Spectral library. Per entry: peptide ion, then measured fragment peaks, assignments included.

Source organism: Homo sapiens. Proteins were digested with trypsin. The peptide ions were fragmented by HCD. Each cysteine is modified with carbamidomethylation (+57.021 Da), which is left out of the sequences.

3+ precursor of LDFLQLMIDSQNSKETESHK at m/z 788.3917
110.072 : 13 imm(H)
120.082 : 100 imm(F)
129.103 : 6 y1-H2O
147.114 : 2 y1
156.077 : 4
169.134 : 11
183.114 : 14
197.129 : 4
199.109 : 3
201.125 : 12 a2
214.157 : 2 int LQ-CO
217.138 : 22 int LM-CO
225.099 : 13 int SH
225.124 : 5
227.104 : 5
229.119 : 29 b2
233.166 : 29 int FL-CO
235.109 : 10 int DF-CO
242.150 : 20 int LQ
243.111 : 3 int QN
245.133 : 5 int LM
261.161 : 11 int FL
263.104 : 13 int DF
266.165 : 7 y2-H2O
284.175 : 3 y2
287.109 : 2
297.181 : 4
300.399 : 3
321.826 : 3
330.183 : 6
353.193 : 5 y3-H2O
355.236 : 3 int LQL
356.151 : 5
357.178 : 4
358.175 : 3 b3-H2O
360.160 : 5 int MID
371.205 : 19 y3
373.192 : 3 int QLM
376.190 : 49 b3
389.220 : 6 int FLQ
398.248 : 3
417.970 : 3
443.268 : 11
444.257 : 5
461.278 : 11 a4
489.277 : 6 b4
500.254 : 3 y4
572.309 : 3
583.292 : 13 y5-H2O
584.286 : 4
601.300 : 15 y5
617.335 : 4 b5
686.811 : 4 y12-NH3++
712.330 : 9 y6-H2O
730.335 : 4 y6
858.435 : 4 y7
945.473 : 10 y8
1059.511 : 17 y9
1146.507 : 3
1274.602 : 10 y11
1389.641 : 12 y12
1390.602 : 4
1763.494 : 3
2386.813 : 4
Confidence: 0.99

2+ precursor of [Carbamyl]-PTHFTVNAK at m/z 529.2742
120.081 : 35 imm(F)
129.102 : 92 y1-H2O
130.086 : 45 y1-NH3
136.075 : 47
141.065 : 16 b1
147.112 : 56 y1
156.076 : 11
158.092 : 11
171.112 : 10
173.092 : 12
173.128 : 11
175.118 : 36
199.107 : 14
200.139 : 9 y2-H2O
201.123 : 13 y2-NH3
204.133 : 11
214.118 : 10 a2
218.149 : 25 y2
235.143 : 12
239.113 : 12 int TH
257.139 : 10 int HF-CO
260.196 : 13
266.160 : 10
285.133 : 16 int HF
286.175 : 10
288.202 : 19
299.112 : 10
315.165 : 12 y3-NH3
317.124 : 21
332.192 : 28 y3
351.176 : 11 a3
379.169 : 25 b3
408.721 : 91 y7++
431.262 : 21 y4
440.277 : 14
442.223 : 45
455.232 : 11
459.245 : 24 y8++
464.237 : 21
496.249 : 13
498.252 : 10
498.763 : 19
507.770 : 51
520.271 : 15 precursor-H2O++
526.240 : 19 b4
532.308 : 50 y5
557.341 : 21
627.287 : 13 b5
628.378 : 17
643.410 : 12
679.375 : 100 y6
681.367 : 10
708.340 : 16 b6-H2O
728.438 : 10
742.480 : 13
753.458 : 11
756.433 : 45
770.402 : 15
790.449 : 17
797.397 : 13
816.432 : 42 y7
840.402 : 10 b7
869.515 : 9
917.478 : 12 y8
Confidence: 0.99

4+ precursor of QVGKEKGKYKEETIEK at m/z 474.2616
101.071 : 9 a1
102.055 : 15 imm(E)
110.071 : 5
129.066 : 4
129.102 : 100 y1-H2O
130.086 : 31 y1-NH3
136.075 : 18 imm(Y)
137.116 : 24
147.112 : 28 y1
169.097 : 5
182.128 : 12
183.112 : 31
186.123 : 16 int GK
187.143 : 7
200.138 : 11 a2
210.123 : 6 b2-H2O
211.107 : 4 b2-NH3
240.133 : 15
258.144 : 14 y2-H2O
276.155 : 11 y2
315.165 : 4 int GKE
326.691 : 5 b6-H2O++
376.888 : 5
377.220 : 6
389.237 : 5 y3
414.230 : 4
419.903 : 4
420.232 : 7
443.259 : 4 int GKEK
451.584 : 5 y11+++
462.918 : 4
463.249 : 5
465.257 : 4
465.504 : 11
465.753 : 11
469.758 : 48 precursor-H2O++++
470.007 : 73 precursor-NH3++++
470.257 : 71 precursor-NH3++++ iso1
488.597 : 4
490.288 : 9 y4
490.925 : 6
496.928 : 6
497.262 : 6
519.619 : 5
520.269 : 5 y8++
525.292 : 13
534.626 : 6
556.303 : 16 y14+++
577.641 : 8
578.308 : 4
583.312 : 4 b15+++
584.315 : 4 y9++
589.660 : 5
601.703 : 5
612.825 : 7 y10++
613.323 : 7 y10++ iso1
619.331 : 5 y5
677.374 : 4
694.365 : 5 b12-NH3++
735.884 : 4
741.394 : 4 y12++
744.888 : 8 b13-NH3++
748.374 : 6 y6
801.424 : 5 b14-NH3++
Confidence: 0.99

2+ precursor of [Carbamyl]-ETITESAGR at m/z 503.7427
102.055 : 16 imm(E)
115.087 : 5
129.102 : 12
130.086 : 4
137.104 : 4
137.117 : 6
143.082 : 4
145.061 : 15 a1
147.113 : 17
155.127 : 9
171.113 : 3
173.056 : 29 b1
175.119 : 4 y1
185.128 : 3
187.144 : 8
199.108 : 3
201.124 : 3
212.103 : 6
213.087 : 4
214.119 : 18
215.139 : 5
226.119 : 5
231.098 : 4
232.140 : 3 y2
244.129 : 15
246.181 : 11
256.093 : 16 b2-H2O
260.197 : 12
270.155 : 4
274.103 : 24 b2
280.166 : 6
296.197 : 5
298.175 : 3
303.178 : 4 y3
313.187 : 8
339.203 : 7
341.182 : 9
343.198 : 3
360.224 : 4
361.245 : 11
369.177 : 9 b3-H2O
387.188 : 4 b3
390.210 : 15 y4
408.714 : 8 y8-H2O++
409.211 : 4 y8-NH3++
422.286 : 3
423.216 : 7
431.730 : 37
459.293 : 100
460.318 : 22
461.316 : 3
464.231 : 3
482.253 : 8
486.224 : 5
486.292 : 7
494.738 : 4 precursor-H2O++
495.233 : 6 precursor-NH3++
519.253 : 18 y5
620.300 : 70 y6
651.355 : 8
733.385 : 14 y7
765.398 : 8
834.432 : 18 y8
862.452 : 4
Confidence: 0.99